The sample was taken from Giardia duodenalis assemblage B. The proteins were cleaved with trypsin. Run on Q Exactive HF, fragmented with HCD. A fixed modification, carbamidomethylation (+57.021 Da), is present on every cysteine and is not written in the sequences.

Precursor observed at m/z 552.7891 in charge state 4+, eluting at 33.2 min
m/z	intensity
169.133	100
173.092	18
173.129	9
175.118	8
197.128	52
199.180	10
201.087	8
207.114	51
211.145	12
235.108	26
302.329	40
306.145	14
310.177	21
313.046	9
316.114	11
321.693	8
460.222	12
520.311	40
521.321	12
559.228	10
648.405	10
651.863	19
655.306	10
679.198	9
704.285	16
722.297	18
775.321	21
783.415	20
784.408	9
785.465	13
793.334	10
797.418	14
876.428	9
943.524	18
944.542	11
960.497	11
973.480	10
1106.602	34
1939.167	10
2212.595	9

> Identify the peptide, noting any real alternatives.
{"AYATAEDAIPVYSAHKPLYK": "almost certain"}

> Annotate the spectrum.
{"169.133": "internal PV-CO", "173.092": "internal AT", "197.128": "internal PV", "201.087": "internal AE", "207.114": "a2", "211.145": "internal IP", "235.108": "b2", "306.145": "b3", "310.177": "y2", "316.114": "internal AED", "460.222": "b5-H2O", "520.311": "y4", "648.405": "y5", "651.863": "y11 2+", "704.285": "b7-H2O", "722.297": "b7", "775.321": "b8-H2O", "785.465": "y6", "793.334": "b8", "943.524": "y8", "1106.602": "y9"}

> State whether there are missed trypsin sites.
None present.